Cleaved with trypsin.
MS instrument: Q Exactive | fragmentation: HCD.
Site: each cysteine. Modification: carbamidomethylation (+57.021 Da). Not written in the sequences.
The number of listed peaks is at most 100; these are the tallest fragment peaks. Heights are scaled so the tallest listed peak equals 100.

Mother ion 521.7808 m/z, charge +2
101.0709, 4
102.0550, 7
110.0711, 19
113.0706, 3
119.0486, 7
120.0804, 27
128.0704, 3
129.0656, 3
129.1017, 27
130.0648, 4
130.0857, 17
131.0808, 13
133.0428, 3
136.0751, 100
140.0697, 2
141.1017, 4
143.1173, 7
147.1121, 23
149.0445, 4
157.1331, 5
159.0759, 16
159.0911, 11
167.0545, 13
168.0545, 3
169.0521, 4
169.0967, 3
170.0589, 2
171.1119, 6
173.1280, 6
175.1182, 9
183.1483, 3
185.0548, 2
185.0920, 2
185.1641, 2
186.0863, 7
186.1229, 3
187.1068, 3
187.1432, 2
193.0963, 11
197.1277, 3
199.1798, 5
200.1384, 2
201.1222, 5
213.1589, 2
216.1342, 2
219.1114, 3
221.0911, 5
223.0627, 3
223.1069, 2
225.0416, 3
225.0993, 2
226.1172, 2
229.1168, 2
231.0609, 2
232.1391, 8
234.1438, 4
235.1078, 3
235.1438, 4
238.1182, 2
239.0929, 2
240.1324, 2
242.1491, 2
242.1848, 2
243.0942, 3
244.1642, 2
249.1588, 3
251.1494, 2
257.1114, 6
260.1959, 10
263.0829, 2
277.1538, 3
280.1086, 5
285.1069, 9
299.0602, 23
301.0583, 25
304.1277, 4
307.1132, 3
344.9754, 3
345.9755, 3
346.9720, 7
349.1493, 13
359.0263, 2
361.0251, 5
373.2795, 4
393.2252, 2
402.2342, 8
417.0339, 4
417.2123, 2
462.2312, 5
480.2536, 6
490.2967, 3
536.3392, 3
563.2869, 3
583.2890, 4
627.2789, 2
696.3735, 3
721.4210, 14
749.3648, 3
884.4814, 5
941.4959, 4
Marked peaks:
  101.0709 immonium Q
  129.1017 y1-H2O
  130.0857 y1-NH3
  131.0808 a2
  136.0751 immonium Y
  147.1121 y1
  159.0759 b2
  242.1848 y2-H2O
  260.1959 y2
  304.1277 b3-H2O
  349.1493 YGQ internal
  373.2795 y3
  462.2312 GQYL internal
  536.3392 y4
  721.4210 y6
  884.4814 y7
  941.4959 y8
Peptide matches:
  TGYGQYLLK (0.99)
Elemental formula: C49H75N11O14 | Calculated monoisotopic mass: 1041.5495 Da | Explained intensity: 39% | Precursor neutral mass: 1041.547 Da